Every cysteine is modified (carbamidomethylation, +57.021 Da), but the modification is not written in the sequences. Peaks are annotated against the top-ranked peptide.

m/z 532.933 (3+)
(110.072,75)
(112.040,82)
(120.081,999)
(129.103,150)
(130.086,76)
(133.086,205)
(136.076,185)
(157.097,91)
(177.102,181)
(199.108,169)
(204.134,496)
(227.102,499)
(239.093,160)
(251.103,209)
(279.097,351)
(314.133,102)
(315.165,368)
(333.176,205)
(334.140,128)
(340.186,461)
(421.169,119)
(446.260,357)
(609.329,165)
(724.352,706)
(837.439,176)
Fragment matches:
mz,ion
204.13,y2 +GK
333.18,y3 +E
446.26,y4 +L
609.33,y5 +Y
724.35,y6 +D
837.44,y7 +I
334.14,b3 +(+42.01)-SGF
421.17,b4 +S
129.10,y1-H2O
130.09,y1-NH3
315.17,y3-H2O
199.11,internal-PE-CO
227.10,internal-PE
251.10,internal-DY-CO
279.10,internal-DY
314.13,internal-SPE
340.19,internal-PEL
120.08,immonium F
136.08,immonium Y
Sequences that fit:
* (+42.01)-SGFSPELIDYLEGK (almost certain, 99%)
PTMs: acetylation on the N-terminus
Molecular formula: C73H109N15O25
Share of listed intensity explained: 88%
Backbone bonds with an ion: 8 of 13
Protein's organism: Homo sapiens

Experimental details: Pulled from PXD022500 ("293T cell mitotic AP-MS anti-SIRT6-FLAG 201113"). The sample material stems from Homo sapiens. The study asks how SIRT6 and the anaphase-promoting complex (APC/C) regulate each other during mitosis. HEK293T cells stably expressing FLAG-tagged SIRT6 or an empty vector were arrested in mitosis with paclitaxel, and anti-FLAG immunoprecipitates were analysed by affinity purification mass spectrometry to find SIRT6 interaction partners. Recorded for this sample: strain: HEK293T; material: cells; treatment: paclitaxel (mitotic arrest); time: mitosis; medium: DMEM with 10% fetal bovine serum; extract: anti-FLAG immunoprecipitation, in-gel digest. The proteins underwent trypsin digestion. Fragment spectra were generated by HCD and measured on Q Exactive HF.